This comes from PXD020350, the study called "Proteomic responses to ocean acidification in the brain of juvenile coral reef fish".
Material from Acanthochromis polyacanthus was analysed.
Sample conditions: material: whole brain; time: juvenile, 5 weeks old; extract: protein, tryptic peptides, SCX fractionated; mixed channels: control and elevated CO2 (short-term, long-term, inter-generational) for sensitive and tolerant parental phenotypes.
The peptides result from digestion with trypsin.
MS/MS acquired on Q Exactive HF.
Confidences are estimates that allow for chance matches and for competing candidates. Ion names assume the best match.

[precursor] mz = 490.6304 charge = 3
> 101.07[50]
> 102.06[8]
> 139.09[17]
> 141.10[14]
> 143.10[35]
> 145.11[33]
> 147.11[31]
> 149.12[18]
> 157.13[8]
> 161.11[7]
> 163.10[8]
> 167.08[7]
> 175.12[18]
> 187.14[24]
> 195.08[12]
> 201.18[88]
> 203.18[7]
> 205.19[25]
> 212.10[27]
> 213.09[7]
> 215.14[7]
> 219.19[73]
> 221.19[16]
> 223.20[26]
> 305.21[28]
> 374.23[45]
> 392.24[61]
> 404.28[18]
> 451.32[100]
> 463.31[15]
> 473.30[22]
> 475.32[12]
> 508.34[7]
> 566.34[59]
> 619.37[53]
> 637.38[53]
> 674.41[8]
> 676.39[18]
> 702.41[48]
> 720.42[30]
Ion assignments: 451.32: y1 | 566.34: y2 | 637.38: y3 | 392.24: b1 | 619.37: b3 | 720.42: b4 | 473.30: b2-H2O | 702.41: b4-H2O | 463.31: a2 | 101.07: imm. Q | 305.21: tag ion
Likeliest peptide: (itraq8)-SVQTLADK(itraq8)
Confidence: 99%
Calculated mass: 1468.8711 Da
Mass error: -1.2 ppm
Matched intensity: 45%
Cleavages seen: 6 of 7
Precursor neutral mass: 1468.869 Da
Order not shown by the fragments: V2-Q3